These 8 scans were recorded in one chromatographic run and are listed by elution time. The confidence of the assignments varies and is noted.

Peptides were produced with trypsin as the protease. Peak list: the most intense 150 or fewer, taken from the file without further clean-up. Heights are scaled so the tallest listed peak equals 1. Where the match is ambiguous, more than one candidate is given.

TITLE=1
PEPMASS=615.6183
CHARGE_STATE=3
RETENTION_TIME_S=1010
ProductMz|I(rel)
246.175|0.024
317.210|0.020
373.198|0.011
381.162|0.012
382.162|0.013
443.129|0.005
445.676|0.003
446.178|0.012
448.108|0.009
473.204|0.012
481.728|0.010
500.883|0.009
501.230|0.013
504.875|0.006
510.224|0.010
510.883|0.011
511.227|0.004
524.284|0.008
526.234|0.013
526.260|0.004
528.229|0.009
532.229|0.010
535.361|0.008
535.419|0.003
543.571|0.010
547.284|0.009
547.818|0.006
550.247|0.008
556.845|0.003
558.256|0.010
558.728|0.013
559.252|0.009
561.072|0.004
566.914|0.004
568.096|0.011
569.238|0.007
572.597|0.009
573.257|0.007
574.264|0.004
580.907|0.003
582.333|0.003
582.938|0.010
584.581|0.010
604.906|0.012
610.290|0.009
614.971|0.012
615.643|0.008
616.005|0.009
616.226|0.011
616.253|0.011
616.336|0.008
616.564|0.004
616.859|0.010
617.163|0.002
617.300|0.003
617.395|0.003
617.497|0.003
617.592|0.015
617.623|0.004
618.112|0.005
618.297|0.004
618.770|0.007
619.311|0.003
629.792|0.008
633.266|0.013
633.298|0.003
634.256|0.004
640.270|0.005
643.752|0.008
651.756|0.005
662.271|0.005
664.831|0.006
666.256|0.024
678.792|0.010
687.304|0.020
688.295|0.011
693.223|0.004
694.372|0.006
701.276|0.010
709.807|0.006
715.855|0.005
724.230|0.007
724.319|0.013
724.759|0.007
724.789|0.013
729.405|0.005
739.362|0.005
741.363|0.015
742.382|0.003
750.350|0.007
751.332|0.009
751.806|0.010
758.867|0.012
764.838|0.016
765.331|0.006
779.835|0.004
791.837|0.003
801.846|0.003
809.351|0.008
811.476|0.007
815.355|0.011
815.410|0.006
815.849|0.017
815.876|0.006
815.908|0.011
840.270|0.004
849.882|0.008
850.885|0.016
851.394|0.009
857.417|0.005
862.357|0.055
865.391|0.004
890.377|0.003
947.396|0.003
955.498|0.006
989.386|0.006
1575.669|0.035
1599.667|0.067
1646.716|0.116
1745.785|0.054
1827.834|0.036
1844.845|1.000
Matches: {"VVAQNPNEPEFHQAVK + a calcium ion in place of two protons (+37.947 Da) (site open)": "40%"}
Assigned peaks:
y5 582.333
y10^2 618.770
y12^2 724.319
y6 729.405
b13^2 764.838
y13-17^2 779.835
b14-17^2 791.837
y14-17^2 815.355
y14-17^2+i 815.849
b15^2 849.882
b8 890.377
y8 955.498
y13 1575.669
b14 1599.667
y14 1646.716
y15 1745.785
p 1844.845

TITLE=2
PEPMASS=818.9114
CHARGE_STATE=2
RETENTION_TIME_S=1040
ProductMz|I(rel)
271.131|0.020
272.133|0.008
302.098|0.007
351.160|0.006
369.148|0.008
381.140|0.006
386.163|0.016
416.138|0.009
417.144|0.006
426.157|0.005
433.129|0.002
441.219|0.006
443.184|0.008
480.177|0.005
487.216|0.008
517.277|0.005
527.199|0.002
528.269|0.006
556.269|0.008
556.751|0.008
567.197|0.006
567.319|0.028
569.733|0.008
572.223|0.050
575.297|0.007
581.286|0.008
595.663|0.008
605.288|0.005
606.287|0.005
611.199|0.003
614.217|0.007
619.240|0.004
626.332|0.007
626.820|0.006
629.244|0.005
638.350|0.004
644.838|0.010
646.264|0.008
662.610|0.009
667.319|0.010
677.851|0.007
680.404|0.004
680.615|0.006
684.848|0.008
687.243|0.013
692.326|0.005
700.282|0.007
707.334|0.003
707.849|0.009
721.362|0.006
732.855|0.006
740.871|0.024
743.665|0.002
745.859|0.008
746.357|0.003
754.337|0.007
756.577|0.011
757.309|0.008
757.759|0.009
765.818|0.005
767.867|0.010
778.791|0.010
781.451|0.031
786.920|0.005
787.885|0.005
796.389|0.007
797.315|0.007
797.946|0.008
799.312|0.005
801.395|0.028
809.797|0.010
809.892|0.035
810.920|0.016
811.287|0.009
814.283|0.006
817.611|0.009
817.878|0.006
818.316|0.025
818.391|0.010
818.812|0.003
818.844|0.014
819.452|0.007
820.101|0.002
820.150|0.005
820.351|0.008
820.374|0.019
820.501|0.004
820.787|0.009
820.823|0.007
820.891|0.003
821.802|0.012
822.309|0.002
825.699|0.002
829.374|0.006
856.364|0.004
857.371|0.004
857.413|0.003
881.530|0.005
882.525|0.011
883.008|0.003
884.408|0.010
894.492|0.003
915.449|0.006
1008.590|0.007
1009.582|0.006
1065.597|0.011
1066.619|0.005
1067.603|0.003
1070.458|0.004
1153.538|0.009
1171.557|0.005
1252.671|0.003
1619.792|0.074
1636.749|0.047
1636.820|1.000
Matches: {"(+57.02)-VNDGEGQVTLTYKR": "40%"}
Assigned peaks:
b3 386.163
b4-17 426.157
b4 443.184
y4 567.319
b5 572.223
y11^2 626.332
b6 629.244
y5 680.404
y13^2 740.871
b7 757.309
y6 781.451
b8 856.364
y9 1065.597
b11-18 1153.538
b11 1171.557
p 1636.820

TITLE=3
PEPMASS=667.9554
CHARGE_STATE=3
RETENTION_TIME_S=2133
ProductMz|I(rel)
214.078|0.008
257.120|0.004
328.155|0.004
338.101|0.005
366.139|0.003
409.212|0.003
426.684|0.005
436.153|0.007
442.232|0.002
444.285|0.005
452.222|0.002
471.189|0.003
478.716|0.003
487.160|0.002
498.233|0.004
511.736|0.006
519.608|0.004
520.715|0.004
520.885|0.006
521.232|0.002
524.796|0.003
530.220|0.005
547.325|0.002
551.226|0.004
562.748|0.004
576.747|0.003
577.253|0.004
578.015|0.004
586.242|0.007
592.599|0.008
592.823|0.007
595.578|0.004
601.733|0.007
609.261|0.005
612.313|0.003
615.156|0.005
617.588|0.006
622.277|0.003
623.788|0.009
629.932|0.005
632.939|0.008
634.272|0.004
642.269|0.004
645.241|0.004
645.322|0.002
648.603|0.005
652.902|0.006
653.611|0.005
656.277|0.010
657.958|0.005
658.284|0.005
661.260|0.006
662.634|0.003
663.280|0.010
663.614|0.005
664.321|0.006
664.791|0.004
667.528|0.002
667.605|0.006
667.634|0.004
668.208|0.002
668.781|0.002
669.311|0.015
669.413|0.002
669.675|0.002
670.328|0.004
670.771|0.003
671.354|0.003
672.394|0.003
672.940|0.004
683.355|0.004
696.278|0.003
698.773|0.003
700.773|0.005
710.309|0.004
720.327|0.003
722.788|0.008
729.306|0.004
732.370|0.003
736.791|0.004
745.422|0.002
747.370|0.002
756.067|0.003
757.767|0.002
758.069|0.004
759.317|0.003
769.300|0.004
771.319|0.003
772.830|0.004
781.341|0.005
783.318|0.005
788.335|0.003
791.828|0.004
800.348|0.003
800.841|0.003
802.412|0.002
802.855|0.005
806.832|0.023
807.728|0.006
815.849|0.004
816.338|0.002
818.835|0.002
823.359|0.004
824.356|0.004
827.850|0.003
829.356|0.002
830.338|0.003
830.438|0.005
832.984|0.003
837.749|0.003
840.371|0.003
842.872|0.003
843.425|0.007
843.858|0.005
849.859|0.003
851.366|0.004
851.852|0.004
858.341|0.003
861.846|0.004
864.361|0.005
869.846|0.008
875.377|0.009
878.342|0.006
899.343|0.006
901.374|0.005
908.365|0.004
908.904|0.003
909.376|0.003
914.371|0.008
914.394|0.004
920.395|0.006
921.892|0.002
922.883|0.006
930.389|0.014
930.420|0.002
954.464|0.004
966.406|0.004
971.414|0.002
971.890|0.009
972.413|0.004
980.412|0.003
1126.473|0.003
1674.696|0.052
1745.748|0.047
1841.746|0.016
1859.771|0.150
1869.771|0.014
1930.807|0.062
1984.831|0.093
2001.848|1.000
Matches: {"AANAGGVATSALEMSQNSER plus a calcium ion in place of two protons (+37.947 Da), site not determined": "40%"}
Assigned peaks:
b3 257.120
b4 328.155
y10^2 601.733
y6 720.327
y13-17^2 722.788
y7 851.366
y17-18^2 864.361
y18^2 930.389
y16 1674.696
y18-18 1841.746
y18 1859.771
y19 1930.807
p 2001.848

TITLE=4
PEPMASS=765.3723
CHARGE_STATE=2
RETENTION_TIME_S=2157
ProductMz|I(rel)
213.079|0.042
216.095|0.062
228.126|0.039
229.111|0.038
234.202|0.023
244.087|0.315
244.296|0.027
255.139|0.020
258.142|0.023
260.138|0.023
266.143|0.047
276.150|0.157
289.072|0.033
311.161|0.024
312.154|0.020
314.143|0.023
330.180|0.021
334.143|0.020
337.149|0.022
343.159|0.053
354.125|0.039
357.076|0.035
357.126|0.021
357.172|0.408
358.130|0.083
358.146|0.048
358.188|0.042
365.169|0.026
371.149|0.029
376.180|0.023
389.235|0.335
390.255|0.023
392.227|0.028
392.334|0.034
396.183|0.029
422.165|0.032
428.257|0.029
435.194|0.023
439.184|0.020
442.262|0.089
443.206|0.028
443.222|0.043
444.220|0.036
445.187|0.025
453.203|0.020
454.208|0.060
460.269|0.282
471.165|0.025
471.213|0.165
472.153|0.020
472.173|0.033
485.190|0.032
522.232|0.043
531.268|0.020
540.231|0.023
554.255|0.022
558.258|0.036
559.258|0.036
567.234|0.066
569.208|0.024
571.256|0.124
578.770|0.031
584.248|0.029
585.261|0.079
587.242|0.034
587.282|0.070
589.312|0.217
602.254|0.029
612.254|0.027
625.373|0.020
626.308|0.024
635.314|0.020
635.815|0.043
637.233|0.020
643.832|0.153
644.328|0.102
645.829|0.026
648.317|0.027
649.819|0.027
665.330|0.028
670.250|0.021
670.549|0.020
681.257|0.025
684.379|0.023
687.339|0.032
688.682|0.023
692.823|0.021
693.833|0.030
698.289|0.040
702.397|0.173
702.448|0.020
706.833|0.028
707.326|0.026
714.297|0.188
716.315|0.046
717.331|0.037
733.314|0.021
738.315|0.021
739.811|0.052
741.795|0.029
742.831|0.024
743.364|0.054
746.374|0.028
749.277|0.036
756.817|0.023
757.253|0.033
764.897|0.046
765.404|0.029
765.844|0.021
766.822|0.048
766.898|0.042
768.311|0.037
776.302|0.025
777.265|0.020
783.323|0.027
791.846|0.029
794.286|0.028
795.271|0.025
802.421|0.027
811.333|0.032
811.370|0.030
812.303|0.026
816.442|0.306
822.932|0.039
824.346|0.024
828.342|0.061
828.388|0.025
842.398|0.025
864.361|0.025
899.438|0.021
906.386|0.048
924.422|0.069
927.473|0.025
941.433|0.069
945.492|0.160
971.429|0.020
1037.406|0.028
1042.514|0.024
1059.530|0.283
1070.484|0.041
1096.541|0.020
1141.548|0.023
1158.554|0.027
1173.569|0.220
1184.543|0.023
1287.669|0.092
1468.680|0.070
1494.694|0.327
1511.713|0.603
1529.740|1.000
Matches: {"(+57.02)-ADLNNENLEALEK": "75%"}
Assigned peaks:
a2 216.095
b2 244.087
y2-18 258.142
y2 276.150
DLN internal 343.159
b3 357.172
NNE internal 358.130
y3 389.235
y4-18 442.262
a4 443.222
b4-18 453.203
y4 460.269
b4 471.213
NNEN internal 472.173
y10-17^2 578.770
b5 585.261
y10^2 587.282
y5 589.312
y11-17^2 635.314
y11^2 643.832
y11^2+i 644.328
y6-18 684.379
y12-17^2 692.823
y6 702.397
b6 714.297
b7-17 811.333
y7 816.442
b7 828.342
b8-17 924.422
y8-18 927.473
b8 941.433
y8 945.492
y9-17 1042.514
y9 1059.530
b9 1070.484
y10 1173.569
p 1529.740

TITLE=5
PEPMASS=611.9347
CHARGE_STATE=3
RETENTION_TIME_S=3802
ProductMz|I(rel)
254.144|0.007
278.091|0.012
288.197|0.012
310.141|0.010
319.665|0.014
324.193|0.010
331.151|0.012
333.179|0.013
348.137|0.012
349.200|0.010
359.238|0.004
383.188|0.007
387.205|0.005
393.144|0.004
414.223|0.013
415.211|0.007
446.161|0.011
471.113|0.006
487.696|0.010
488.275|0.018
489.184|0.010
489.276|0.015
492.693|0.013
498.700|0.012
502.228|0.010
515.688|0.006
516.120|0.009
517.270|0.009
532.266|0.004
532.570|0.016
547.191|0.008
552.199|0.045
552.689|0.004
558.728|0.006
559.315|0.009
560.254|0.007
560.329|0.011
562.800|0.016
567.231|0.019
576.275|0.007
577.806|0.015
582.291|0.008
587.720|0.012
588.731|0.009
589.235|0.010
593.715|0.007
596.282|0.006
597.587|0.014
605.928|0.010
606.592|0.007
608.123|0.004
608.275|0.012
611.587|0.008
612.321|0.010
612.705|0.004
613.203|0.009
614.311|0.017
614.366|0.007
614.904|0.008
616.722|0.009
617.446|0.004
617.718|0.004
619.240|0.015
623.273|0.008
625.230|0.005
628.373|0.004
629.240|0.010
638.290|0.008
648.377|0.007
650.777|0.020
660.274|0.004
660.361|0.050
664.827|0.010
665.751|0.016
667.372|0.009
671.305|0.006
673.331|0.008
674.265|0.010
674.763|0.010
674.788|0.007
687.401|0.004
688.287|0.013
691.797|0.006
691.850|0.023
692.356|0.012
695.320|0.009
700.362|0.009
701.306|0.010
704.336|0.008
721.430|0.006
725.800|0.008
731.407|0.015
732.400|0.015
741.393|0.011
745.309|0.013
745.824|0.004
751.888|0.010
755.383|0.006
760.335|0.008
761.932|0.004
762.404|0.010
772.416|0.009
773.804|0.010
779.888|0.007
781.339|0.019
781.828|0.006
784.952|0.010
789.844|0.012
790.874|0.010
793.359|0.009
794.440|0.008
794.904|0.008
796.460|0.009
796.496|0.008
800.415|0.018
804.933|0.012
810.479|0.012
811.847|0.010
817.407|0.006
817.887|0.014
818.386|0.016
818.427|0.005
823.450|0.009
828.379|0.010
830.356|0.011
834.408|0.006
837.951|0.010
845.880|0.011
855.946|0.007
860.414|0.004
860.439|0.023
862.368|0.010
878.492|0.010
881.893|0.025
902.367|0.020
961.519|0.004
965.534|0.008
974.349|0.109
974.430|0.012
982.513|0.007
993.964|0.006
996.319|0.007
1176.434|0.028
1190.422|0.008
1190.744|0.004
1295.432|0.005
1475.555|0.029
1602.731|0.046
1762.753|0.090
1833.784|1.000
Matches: {"AC(+57.02)IAEIYDEATAEAIR and a calcium ion in place of two protons (+37.947 Da), position not fixed by the fragments": "40%"}
Assigned peaks:
y2 288.197
y3 359.238
y4 488.275
y5 559.315
p-18^3 605.928
y6 660.361
y7 731.407
y13^2 745.309
y14-17^2 793.359
y8 860.439
y15^2 881.893
b8 974.349
b13 1475.555
y14 1602.731
y15 1762.753
p 1833.784

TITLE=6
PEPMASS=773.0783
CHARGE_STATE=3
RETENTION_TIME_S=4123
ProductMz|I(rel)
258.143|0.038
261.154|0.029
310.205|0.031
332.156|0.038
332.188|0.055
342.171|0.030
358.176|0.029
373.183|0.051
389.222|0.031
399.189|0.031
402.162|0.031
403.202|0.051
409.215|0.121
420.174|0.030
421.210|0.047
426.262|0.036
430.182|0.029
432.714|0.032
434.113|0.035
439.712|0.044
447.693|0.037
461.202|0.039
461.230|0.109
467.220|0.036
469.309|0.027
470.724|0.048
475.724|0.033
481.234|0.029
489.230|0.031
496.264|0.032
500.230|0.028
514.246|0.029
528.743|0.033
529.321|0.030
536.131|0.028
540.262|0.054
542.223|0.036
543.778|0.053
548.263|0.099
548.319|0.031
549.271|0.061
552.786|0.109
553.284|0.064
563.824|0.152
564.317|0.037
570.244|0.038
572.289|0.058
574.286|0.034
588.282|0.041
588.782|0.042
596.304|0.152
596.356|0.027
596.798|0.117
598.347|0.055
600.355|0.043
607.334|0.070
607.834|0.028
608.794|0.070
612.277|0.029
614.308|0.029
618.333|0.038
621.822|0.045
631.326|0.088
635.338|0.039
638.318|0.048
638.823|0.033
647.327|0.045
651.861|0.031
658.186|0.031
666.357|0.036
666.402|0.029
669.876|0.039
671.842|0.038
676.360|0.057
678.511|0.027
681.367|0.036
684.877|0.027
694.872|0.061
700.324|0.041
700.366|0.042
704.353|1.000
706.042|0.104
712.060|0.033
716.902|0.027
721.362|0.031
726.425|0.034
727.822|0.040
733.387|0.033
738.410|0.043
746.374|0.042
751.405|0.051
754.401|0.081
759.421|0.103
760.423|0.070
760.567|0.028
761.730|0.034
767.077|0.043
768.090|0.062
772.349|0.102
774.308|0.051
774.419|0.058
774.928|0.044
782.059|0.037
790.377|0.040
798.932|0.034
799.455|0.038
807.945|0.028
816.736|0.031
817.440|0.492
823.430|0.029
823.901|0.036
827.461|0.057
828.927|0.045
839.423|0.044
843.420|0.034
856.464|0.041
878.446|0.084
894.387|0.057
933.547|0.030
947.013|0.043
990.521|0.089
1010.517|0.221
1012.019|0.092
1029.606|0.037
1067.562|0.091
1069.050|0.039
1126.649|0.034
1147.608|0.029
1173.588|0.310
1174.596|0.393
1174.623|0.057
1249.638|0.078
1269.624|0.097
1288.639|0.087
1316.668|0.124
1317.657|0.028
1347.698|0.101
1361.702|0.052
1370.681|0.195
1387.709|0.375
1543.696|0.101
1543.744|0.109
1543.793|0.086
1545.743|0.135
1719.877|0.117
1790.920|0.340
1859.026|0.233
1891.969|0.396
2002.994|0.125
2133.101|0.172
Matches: {"AILQTAQELNSPVILGVSEGAGK plus a sodium ion in place of a proton (+21.982 Da), site not determined": "90%"}
Assigned peaks:
y3-17 258.143
y4 332.188
y9^2 409.215
b4 426.262
y5 461.230
y6 548.263
y6+i 549.271
y12^2 563.824
b6 598.347
y13^2 607.334
y13^2+i 607.834
y7 647.327
y8 704.353
b7 726.425
p-18^3 767.077
y9 817.440
b9 990.521
y20^2 1010.517
y11 1029.606
y12 1126.649
b11-18 1173.588
b11-18+i 1174.596
b12 1288.639
b13-17 1370.681
b13 1387.709
y17 1719.877
y18 1790.920
y19 1891.969
y20-17 2002.994
y21 2133.101

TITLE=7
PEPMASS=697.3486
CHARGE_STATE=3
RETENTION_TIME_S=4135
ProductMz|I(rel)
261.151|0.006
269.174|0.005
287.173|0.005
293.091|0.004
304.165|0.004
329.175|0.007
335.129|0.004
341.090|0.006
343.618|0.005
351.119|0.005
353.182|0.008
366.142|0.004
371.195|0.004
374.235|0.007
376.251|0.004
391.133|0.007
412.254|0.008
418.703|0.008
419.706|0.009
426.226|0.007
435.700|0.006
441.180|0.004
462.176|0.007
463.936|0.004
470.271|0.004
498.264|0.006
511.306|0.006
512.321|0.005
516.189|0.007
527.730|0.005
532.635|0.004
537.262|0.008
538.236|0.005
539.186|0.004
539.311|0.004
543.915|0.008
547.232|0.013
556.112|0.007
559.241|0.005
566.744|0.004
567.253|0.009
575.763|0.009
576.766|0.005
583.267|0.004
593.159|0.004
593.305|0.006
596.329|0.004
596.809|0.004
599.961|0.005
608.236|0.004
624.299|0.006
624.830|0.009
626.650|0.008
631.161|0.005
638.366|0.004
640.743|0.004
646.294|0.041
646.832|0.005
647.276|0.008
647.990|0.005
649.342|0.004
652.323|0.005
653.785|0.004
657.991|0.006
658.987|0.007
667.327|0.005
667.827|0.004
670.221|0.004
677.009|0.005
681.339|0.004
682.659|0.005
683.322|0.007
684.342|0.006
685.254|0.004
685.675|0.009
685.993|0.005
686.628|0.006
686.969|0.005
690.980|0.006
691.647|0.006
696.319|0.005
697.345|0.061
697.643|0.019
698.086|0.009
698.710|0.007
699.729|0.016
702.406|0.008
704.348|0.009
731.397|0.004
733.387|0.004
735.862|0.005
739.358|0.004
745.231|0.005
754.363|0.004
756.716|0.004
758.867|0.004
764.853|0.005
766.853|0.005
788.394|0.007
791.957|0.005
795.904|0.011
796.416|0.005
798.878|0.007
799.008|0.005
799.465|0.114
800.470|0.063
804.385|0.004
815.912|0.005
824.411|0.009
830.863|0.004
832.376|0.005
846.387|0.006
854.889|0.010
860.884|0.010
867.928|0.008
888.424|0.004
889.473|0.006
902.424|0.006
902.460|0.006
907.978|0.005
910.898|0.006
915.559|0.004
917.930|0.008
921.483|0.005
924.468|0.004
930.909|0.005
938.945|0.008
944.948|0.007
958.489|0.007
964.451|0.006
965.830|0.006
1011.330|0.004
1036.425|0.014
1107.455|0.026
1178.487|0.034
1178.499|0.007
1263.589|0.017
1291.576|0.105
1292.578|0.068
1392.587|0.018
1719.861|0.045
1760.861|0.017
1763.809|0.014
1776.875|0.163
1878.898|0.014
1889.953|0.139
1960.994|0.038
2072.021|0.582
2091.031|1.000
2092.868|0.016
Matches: {"EALGEENVGVAALPTINIGGK with a calcium ion in place of two protons (+37.947 Da) (unlocalised)": "40%"}
Assigned peaks:
y3 261.151
b4-18 353.182
b4 371.195
y4 374.235
p^3 697.345
y7 702.406
y16^2 795.904
y8 799.465
y8+i 800.470
b10 1036.425
b11 1107.455
b12 1178.487
a13 1263.589
b13 1291.576
b13+i 1292.578
y17 1719.861
y18 1776.875
y19 1889.953
y20 1960.994

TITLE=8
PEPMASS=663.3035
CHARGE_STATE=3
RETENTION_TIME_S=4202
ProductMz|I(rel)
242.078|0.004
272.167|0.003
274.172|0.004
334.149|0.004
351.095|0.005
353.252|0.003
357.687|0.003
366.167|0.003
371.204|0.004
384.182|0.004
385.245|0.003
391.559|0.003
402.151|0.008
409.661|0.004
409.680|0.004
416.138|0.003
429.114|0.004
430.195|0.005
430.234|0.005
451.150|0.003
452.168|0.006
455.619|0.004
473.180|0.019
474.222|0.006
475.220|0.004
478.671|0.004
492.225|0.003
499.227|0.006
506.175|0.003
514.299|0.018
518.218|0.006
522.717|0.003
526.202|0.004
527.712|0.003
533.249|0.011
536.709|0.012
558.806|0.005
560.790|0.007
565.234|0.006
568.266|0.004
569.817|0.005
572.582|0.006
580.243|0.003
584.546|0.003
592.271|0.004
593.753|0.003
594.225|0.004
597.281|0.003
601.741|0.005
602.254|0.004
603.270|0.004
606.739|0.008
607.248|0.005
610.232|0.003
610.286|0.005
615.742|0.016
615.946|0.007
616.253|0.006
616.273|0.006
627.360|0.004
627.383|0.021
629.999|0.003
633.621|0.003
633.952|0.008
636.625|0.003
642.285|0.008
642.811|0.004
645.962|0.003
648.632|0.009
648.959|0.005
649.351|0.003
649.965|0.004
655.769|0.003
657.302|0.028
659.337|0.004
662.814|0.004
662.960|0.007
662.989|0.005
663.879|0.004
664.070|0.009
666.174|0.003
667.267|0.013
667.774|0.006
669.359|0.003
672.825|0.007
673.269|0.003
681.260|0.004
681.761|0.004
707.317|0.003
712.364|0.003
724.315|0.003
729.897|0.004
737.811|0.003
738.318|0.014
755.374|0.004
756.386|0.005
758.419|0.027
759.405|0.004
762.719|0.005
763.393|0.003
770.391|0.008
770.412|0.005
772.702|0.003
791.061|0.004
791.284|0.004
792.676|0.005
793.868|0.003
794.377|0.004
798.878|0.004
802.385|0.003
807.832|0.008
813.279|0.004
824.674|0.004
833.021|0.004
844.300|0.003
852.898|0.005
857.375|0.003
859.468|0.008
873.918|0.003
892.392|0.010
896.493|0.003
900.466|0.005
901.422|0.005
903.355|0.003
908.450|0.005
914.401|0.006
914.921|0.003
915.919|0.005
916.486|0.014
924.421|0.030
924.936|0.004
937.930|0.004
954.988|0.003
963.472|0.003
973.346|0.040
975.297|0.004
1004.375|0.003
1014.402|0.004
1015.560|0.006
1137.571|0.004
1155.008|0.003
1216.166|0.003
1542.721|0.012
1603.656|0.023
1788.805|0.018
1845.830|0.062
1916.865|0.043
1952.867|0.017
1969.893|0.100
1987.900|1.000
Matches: {"AAGSDLQYEVGTMIEIPR + a calcium ion in place of two protons (+37.947 Da) (site open)": "90%"}
Assigned peaks:
y2 272.167
y6-17^2 371.204
y7^2 430.234
y4 514.299
y16^3 615.946
y5 627.383
p-18^3 657.302
y6 758.419
y7 859.468
y8 916.486
b9 973.346
y9 1015.560
b15 1603.656
y15 1788.805
y16 1845.830
y17 1916.865
p 1987.900